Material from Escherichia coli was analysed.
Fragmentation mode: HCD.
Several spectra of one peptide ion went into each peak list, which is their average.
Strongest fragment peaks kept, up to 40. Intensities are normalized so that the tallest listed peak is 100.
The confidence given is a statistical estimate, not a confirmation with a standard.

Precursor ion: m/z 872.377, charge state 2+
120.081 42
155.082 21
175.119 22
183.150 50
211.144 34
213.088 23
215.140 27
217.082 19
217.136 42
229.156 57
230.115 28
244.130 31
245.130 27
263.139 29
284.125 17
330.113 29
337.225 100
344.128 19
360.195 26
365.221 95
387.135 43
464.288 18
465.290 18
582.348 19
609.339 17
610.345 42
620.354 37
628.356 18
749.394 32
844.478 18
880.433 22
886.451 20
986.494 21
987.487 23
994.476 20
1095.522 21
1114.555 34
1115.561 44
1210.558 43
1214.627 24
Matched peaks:
175.119: y1 +R
620.354: y6
749.394: y7 +E
880.433: y8 +M
994.476: y9 +N
1095.522: y10 +T
1210.558: y11 +D
330.113: b3 +Q[Gln->pyro-Glu]SM
387.135: b4 +G
120.081: immonium F
Rank 1: Q[Gln->pyro-Glu]SMGFDTNMEGGFLAR
Est. probability: 0.99
PTMs: cyclisation to pyroglutamate on Q1; Monoisotopic mass: 1742.7392 Da; Explained intensity: 24%; Bond coverage: 9 of 15; Protein match: tRNA modification GTPase MnmE (mnmE, P25522); Location: 374-389; Taxon: Escherichia coli; Order not fixed by the main ion series: Q1-M3, G11-A15